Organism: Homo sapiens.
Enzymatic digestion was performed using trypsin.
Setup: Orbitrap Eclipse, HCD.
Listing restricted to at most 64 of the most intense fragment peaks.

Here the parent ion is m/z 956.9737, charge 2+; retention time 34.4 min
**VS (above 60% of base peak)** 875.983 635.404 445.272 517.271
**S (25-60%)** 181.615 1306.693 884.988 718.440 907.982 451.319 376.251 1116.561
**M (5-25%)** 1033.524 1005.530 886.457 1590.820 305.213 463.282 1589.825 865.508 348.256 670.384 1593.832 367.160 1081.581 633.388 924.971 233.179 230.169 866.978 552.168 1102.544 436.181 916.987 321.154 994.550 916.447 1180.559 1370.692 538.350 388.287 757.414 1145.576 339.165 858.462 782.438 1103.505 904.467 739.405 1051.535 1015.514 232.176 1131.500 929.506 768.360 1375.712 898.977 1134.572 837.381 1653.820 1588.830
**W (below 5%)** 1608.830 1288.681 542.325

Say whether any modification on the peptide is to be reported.
Yes, a TMTpro tag on the N-terminus, phosphorylation on S2, oxidation on M8 and a TMTpro tag on K11.

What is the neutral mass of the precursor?
Neutral mass: 1911.933 Da; formula: (m/z − 1.00728) × 2.

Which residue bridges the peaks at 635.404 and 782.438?
The two peaks differ by 147.034; this matches methionine (M) with oxidation, residue mass 147.035.

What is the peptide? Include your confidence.
  [TMTpro]-AS[Phospho]PQSEFM[Oxidation]PSK[TMTpro] (confidence 99%)

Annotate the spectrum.
305.213 whole tag
348.256 a1
376.251 b1
445.272 b2-H3PO4
451.319 y1
538.350 y2
542.325 b3-H3PO4
635.404 y3
670.384 b4-H3PO4
718.440 y4-CH4SO
757.414 b5-H3PO4
768.360 b4
782.438 y4
837.381 b5-H2O
865.508 y5-CH4SO
886.457 b6-H3PO4
907.982 prec-H3PO4²⁺
924.971 prec-CH4SO²⁺
929.506 y5
994.550 y6-CH4SO
1033.524 b7-H3PO4
1081.581 y7-CH4SO
1103.505 a7
1131.500 b7
1145.576 y7
1180.559 b8-H3PO4
1306.693 y9-CH4SO
1370.692 y9

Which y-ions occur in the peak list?
y1, y2, y3, y4, y5, y7 and y9.

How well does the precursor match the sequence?
The error is +1.6 ppm, given a calculated m/z of 956.9722.